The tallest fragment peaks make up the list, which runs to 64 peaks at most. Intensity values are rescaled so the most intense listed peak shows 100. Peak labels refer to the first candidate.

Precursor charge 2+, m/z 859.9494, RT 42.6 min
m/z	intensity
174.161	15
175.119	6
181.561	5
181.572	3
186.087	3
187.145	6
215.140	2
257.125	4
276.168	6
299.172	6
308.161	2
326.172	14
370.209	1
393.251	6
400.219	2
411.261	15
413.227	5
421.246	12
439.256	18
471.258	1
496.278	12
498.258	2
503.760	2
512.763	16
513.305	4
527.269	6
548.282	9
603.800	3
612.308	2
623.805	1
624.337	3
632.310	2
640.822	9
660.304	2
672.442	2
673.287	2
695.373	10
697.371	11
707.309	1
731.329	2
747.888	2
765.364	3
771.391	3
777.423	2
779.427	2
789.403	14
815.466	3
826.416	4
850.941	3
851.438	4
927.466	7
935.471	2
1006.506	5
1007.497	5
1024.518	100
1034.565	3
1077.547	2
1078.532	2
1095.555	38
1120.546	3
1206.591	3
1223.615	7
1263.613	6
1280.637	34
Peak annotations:
| m/z | ion |
|---|---|
| 175.119 | y1 +R |
| 276.168 | y2 +T |
| 413.227 | y3 +H |
| 527.269 | y4 +N |
| 697.371 | y5 +K(+42.01) |
| 826.416 | y6 +E |
| 927.466 | y7 +T |
| 1024.518 | y8 +P |
| 512.763 | y8++ |
| 1095.555 | y9 +A |
| 548.282 | y9++ |
| 1223.615 | y10 +Q |
| 612.308 | y10++ |
| 1280.637 | y11 +G |
| 640.822 | y11++ |
| 747.888 | y13++ +TI |
| 326.172 | b3 +(-17.03)-QIT |
| 439.256 | b4 +I |
| 496.278 | b5 +G |
| 624.337 | b6 +Q |
| 695.373 | b7 +A |
| 1006.506 | y8-H2O |
| 1007.497 | y8-NH3 |
| 503.760 | y8-H2O++ |
| 1077.547 | y9-H2O |
| 1078.532 | y9-NH3 |
| 1206.591 | y10-NH3 |
| 603.800 | y10-NH3++ |
| 1263.613 | y11-NH3 |
| 632.310 | y11-NH3++ |
| 308.161 | b3-H2O |
| 421.246 | b4-H2O |
| 411.261 | a4 |
| 850.941 | precursor-H2O++ |
| 851.438 | precursor-NH3++ |
| 186.087 | int GQ |
| 187.145 | int IT-CO |
| 215.140 | int IT |
| 257.125 | int GQA |
| 299.172 | int IGQ |
| 370.209 | int IGQA |
| 400.219 | int TIGQ |
| 498.258 | int PTEK(+42.01) |
Proposed peptides:
1. (-17.03)-QITIGQAPTEK(+42.01)NHTR [99%]
Mods: cyclisation to pyroglutamate on the N-terminus and acetylation on K11; Calculated mass: 1717.8747 Da; Precursor mass error: +5.5 ppm; Share of listed intensity explained: 84%; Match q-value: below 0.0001; Precursor neutral mass: 1717.884 Da; Stretches of unproven order: Q1-I2

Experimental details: Taxon: Saccharomyces cerevisiae. The proteins underwent trypsin digestion. Setup: Orbitrap Eclipse, HCD.